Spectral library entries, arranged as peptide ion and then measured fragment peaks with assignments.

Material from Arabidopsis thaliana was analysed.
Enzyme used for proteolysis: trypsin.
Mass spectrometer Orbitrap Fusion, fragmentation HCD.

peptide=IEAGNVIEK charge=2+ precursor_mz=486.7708
86.096 (1.00) <immonium L/I> / 730.408 (0.53) <y7> / 215.139 (0.48) <a2> / 304.162 (0.27)
243.134 (0.26) <b2> / 859.451 (0.24) <y8> / 172.071 (0.23) <int GN> / 342.177 (0.17) <int AGNV>
389.239 (0.16) <y3> / 790.368 (0.15) / 659.372 (0.13) <y6> / 286.141 (0.11)
314.181 (0.11) / 84.080 (0.10) <immonium K-17> / 175.119 (0.10) / 129.102 (0.10) <y1-18>
594.796 (0.09) / 147.113 (0.08) <y1> / 903.452 (0.08) / 102.055 (0.08) <immonium E>
127.050 (0.08) / 187.071 (0.08) / 452.230 (0.08) / 453.208 (0.07)
675.340 (0.07) / 226.119 (0.07) / 276.156 (0.07) <y2> / 258.145 (0.07) <y2-18>
155.045 (0.07) / 455.261 (0.07) / 841.439 (0.06) <y8-18> / 243.108 (0.05) <int AGN>
471.219 (0.05) / 185.165 (0.05) / 501.765 (0.05) / 271.140 (0.05) <int GNV>
329.661 (0.05) / 238.118 (0.05) / 143.118 (0.04) / 584.304 (0.04) <b6>
395.689 (0.04) / 130.086 (0.04) <y1-17> / 84.044 (0.04) <immonium E-18> / 410.236 (0.04)
547.284 (0.04) / 181.623 (0.04) / 419.188 (0.04) / 159.076 (0.04)
438.235 (0.03) / 567.278 (0.03) <b6-17> / 201.123 (0.03) / 426.199 (0.03)
145.097 (0.03) / 329.169 (0.03) / 539.283 (0.03) / 229.119 (0.03)
760.377 (0.03) / 197.128 (0.03) / 173.092 (0.03) / 240.134 (0.03)
433.206 (0.03) / 454.194 (0.03) / 566.289 (0.03) <b6-18> / 186.123 (0.03)
Chance of being right: 95%
Close rivals: LEQNVLEK, probability 5%

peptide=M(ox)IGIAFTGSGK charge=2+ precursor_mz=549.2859
233.135 (1.00) <a2> / 837.460 (0.84) <y9> / 667.352 (0.48) <y7> / 480.769 (0.42)
169.136 (0.32) / 86.097 (0.28) <immonium L/I> / 318.153 (0.27) <b3> / 261.131 (0.26) <b2>
596.312 (0.23) <y6> / 449.243 (0.22) <y5> / 683.371 (0.17) / 517.295 (0.17) <p-64(2+)>
348.194 (0.16) <y4> / 201.126 (0.15) / 780.437 (0.13) <y8> / 869.478 (0.12)
770.406 (0.12) / 403.244 (0.11) <a4> / 129.104 (0.10) <y1-18> / 136.077 (0.10)
147.115 (0.09) <y1> / 175.121 (0.09) / 960.536 (0.08) / 204.136 (0.07) <y2>
431.235 (0.07) <b4> / 821.399 (0.07) / 124.113 (0.06) / 294.185 (0.06)
342.185 (0.06) / 820.399 (0.06) / 130.034 (0.06) / 84.081 (0.05) <immonium K-17>
110.072 (0.05) / 612.393 (0.05) / 181.623 (0.05) / 181.639 (0.05)
159.093 (0.05) / 183.115 (0.05) / 120.081 (0.05) <immonium F> / 130.087 (0.05) <y1-17>
291.167 (0.04) <y3> / 141.103 (0.04) / 226.122 (0.04) / 819.425 (0.04)
229.120 (0.04) / 93.048 (0.04) / 133.062 (0.04) / 242.153 (0.04) <int GIA>
254.155 (0.04) <b3-64> / 810.050 (0.04) / 249.091 (0.04) / 197.130 (0.04) <b2-64>
272.174 (0.03) / 664.303 (0.03) / 649.341 (0.03) <b6> / 101.071 (0.03)
531.297 (0.03) / 365.222 (0.03) / 92.489 (0.03) / 131.016 (0.03)
249.160 (0.03) / 233.066 (0.03) / 142.744 (0.03)
Chance of being right: 99%